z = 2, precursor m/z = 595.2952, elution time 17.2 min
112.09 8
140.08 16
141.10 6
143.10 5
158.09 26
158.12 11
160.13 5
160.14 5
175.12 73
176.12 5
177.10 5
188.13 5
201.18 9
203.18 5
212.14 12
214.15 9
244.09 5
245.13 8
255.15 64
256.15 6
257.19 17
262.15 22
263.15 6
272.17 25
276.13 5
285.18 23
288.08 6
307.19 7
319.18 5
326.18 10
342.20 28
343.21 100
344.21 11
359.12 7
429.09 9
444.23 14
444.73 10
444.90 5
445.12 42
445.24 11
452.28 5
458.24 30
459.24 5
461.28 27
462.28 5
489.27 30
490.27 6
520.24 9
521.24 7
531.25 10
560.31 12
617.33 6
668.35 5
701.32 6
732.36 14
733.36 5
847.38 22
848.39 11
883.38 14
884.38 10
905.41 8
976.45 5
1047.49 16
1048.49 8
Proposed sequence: [Acetyl]-ASAAARVWC[Carbamidomethyl]R [low, 60%] / [iTRAQ8plex]-M[Oxidation]DTSYPR [very low, 5%]
Observed mass: 1188.576 Da
Explained peaks, taking the likeliest candidate:
y1-NH3 158.09
y1 175.12
b2 201.18
a3 244.09
b3 272.17
b4 343.21
y6 847.38
y6 iso1 848.39

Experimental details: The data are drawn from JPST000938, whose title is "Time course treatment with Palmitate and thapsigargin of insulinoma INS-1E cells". Organism: Rattus rattus. Sample details: material: INS-1E insulinoma cells; strain: INS-1E. Digestion of the proteins employed trypsin. Fragmentation was carried out by HCD, with LTQ Orbitrap Velos as the instrument. Low-resolution MS/MS; allow 0.5 m/z on fragment masses.